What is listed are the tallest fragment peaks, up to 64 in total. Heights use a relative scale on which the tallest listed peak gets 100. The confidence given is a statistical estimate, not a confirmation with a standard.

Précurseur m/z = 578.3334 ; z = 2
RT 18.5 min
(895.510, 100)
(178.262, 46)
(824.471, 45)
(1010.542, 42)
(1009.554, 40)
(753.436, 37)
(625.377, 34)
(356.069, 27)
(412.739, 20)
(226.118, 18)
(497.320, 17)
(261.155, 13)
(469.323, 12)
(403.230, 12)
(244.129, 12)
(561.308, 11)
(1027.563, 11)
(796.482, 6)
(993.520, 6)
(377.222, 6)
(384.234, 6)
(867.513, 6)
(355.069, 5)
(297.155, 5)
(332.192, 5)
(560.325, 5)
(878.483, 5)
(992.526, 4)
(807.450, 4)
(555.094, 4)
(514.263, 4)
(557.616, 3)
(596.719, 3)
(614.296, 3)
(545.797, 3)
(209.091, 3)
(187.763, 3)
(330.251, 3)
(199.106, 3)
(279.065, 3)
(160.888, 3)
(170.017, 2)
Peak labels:
y2 +NK: 261.155
y3 +A: 332.192
y4 +A: 403.230
b3 +RVQ: 384.234
b4 +I: 497.320
b5 +Q: 625.377
b6 +Q: 753.436
b6^2: 377.222
b7 +A: 824.471
b7^2: 412.739
b8 +A: 895.510
b9 +N: 1009.554
y2-NH3: 244.129
y5-NH3: 514.263
b7-NH3: 807.450
b8-NH3: 878.483
b9-NH3: 992.526
a4: 469.323
a7: 796.482
a8: 867.513
Candidates:
1. RVQIQQAANK | 99%
Molecular formula: C48H86N18O15 | Precursor mass error: +0.2 ppm | Matched intensity: 64% | Bond coverage: 7 of 9 | Protein match: Ral guanine nucleotide dissociation stimulator-like 1 (RGL1, Q9NZL6) | Protein positions: 31-40 | Species: Homo sapiens | Residues the ladder does not order: R1-Q3

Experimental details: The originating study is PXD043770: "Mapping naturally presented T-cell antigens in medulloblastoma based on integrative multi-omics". Species: Homo sapiens. Sample conditions: material: brain tumor tissue; clinical group: medulloblastoma; extract: HLA class I immunoprecipitation (W6/32). The peptides were measured without protease digestion. Fragmentation: CID; instrument: Orbitrap Fusion Lumos.